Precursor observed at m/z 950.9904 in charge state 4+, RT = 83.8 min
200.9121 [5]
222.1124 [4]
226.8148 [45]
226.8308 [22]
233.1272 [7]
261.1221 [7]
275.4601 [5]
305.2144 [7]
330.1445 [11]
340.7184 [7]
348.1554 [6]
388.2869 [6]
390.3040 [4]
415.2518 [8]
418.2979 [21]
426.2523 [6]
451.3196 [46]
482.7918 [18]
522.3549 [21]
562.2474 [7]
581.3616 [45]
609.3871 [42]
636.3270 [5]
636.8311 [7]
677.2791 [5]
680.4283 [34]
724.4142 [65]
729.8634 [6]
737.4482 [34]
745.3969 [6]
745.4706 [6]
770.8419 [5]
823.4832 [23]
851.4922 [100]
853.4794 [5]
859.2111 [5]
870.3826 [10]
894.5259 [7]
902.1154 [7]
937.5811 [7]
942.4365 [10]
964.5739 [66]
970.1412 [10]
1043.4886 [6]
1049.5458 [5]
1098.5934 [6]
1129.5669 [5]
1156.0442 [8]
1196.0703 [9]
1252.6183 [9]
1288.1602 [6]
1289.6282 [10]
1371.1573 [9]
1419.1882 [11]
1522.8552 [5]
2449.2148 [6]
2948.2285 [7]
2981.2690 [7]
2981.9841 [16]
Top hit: (+304.21)-LYVGNLPYSVDDEALHQ(+0.98)HFAQFGAVDSAK(+304.21)
Match confidence: moderate, 80%
Competing matches: (+304.21)-LYVGNLPYSVDDEALHQHFAQ(+0.98)FGAVDSAK(+304.21) (very weak, 5%)
Precursor neutral mass: 3799.932 Da
What each peak is for the leading candidate: 451.3196 y1; 522.3549 y2; 609.3871 y3; 724.4142 y4; 823.4832 y5; 894.5259 y6; 1196.0703 y19++; 1419.1882 y23++; 418.2979 b1; 581.3616 b2; 680.4283 b3; 737.4482 b4; 851.4922 b5; 964.5739 b6; 1252.6183 b19++; 1129.5669 y18-H2O++; 390.3040 a1; 233.1272 PY-CO internal; 261.1221 PY internal; 330.1445 PYS-H2O internal; 348.1554 PYS internal; 562.2474 PYSVD internal; 677.2791 PYSVDD internal; 305.2144 whole tag

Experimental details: enzyme=trypsin. Run on Orbitrap Fusion Lumos.